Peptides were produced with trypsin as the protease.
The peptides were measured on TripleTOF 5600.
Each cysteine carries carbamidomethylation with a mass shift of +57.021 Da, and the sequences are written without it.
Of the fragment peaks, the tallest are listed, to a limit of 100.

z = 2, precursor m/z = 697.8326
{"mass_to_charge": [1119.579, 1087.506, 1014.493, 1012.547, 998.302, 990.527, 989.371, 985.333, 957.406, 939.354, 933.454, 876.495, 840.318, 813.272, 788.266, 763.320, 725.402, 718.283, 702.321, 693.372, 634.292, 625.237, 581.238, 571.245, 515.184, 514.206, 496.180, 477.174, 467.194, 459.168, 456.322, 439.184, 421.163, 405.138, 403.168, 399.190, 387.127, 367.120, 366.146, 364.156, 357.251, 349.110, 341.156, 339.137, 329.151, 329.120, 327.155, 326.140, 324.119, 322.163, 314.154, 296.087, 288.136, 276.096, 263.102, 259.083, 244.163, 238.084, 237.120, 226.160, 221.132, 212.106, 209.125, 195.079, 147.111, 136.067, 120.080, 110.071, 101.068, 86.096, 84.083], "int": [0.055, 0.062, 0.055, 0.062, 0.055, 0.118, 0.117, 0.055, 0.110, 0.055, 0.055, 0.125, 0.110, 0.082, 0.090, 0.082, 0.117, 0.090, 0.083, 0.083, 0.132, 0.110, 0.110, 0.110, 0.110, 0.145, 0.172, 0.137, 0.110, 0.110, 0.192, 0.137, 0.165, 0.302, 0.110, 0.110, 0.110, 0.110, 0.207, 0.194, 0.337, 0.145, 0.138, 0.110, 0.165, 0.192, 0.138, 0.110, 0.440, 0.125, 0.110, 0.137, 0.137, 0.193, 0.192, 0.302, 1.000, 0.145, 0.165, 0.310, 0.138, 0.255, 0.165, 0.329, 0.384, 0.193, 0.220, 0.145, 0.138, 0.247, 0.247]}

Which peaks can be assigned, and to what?
86.096 = imm L/I, 120.080 = imm F, 147.111 = y1, 244.163 = y2, 276.096 = b2, 357.251 = y3, 387.127 = b3-H2O, 405.138 = b3, 456.322 = y4, 876.495 = y8, 939.354 = b8, 990.527 = y9, 1087.506 = b10-CH4SO, 1119.579 = y10

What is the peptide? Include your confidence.
* M(ox)QENGTFDVLPK: 99%

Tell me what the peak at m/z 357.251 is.
The ion observed at m/z 357.251 is y3. It represents the last 3 residues (LPK), charge 1+.